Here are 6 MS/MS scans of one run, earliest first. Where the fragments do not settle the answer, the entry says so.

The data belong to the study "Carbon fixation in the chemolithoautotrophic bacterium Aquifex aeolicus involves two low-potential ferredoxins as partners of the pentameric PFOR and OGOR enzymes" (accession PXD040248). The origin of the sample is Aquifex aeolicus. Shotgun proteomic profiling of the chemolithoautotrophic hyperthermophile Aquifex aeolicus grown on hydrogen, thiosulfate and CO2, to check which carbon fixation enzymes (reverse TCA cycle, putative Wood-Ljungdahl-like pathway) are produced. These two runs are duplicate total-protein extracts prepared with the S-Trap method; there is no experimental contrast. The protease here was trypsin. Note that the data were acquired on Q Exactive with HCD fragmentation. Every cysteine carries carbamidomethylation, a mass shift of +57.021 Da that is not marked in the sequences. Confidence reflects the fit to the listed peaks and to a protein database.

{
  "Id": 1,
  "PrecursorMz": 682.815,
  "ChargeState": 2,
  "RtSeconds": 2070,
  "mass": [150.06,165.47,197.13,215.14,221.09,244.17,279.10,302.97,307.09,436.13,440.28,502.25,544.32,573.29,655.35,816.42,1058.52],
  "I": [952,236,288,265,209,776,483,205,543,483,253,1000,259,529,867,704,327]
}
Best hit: unknown
Precursor neutral mass: 1363.615 Da

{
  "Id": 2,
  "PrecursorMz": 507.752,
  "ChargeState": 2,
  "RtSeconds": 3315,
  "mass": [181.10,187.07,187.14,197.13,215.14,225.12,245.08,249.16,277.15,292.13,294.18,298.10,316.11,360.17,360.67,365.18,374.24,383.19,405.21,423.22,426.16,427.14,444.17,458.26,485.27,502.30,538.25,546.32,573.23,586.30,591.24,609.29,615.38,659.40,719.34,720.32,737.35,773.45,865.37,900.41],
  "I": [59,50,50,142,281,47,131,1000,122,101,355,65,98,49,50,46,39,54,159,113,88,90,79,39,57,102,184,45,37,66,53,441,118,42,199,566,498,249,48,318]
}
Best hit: unidentified
Precursor neutral mass: 1013.489 Da
Part of the spectrum fits: LYQADEFK [z=2] - b2 277.15, y2 294.18, b3 405.21, y3 423.22, y4 538.25, y5 609.29, b6 720.32, y6 737.35, y7 900.41

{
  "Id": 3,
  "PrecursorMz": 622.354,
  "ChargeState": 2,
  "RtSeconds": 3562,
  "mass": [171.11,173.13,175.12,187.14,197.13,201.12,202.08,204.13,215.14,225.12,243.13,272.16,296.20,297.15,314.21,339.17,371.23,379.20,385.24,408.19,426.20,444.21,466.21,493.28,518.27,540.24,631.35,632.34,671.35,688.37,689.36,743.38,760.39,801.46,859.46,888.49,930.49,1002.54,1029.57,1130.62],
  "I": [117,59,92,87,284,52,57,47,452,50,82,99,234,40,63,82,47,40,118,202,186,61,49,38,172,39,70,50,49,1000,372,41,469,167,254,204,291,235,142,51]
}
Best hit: none found
Precursor neutral mass: 1242.693 Da
Part of the spectrum fits: EINSIGITNQR [z=2] - y1 175.12, b2 243.13, b4 444.21, y4 518.27, y5 631.35, y6 688.37, y7 801.46, y8 888.49, y9 1002.54

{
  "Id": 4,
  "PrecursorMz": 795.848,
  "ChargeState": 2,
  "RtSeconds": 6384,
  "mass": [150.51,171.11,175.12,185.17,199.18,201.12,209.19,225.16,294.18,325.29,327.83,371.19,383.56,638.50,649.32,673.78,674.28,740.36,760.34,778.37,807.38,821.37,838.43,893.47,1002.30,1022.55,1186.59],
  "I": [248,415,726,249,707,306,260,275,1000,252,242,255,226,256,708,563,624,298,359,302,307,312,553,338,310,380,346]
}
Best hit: unidentified
Precursor neutral mass: 1589.681 Da

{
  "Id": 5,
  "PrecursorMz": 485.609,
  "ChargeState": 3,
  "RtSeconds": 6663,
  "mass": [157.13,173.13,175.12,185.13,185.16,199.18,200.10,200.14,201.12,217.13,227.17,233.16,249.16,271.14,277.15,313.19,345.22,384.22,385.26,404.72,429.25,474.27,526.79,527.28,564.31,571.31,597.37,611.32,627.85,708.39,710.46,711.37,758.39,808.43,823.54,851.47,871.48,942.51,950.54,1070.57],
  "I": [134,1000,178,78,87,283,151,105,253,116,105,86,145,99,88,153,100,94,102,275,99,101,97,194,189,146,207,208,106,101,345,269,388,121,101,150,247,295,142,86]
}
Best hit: no peptide assigned
Precursor neutral mass: 1453.805 Da

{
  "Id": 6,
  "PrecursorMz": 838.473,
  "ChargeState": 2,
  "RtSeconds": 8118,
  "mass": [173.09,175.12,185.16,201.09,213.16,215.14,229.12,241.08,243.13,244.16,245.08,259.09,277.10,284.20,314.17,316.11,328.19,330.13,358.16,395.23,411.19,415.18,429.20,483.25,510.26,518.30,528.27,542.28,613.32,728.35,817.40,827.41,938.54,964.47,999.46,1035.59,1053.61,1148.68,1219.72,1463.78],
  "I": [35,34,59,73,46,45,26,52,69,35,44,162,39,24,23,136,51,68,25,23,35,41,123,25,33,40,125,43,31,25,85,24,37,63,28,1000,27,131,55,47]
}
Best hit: VLDRTDLVLEIFSR 0.30
Precursor neutral mass: 1674.931 Da
Peak identities:
mz,ion
175.12,y1
185.16,a2
213.16,b2
328.19,b3
1463.78,y12
Probably co-isolated: AEELGLDVGDVSTLEE [z=2] - b2 201.09, y2 277.10, b3 330.13, b6 613.32, b7 728.35, b8 827.41, b10 999.46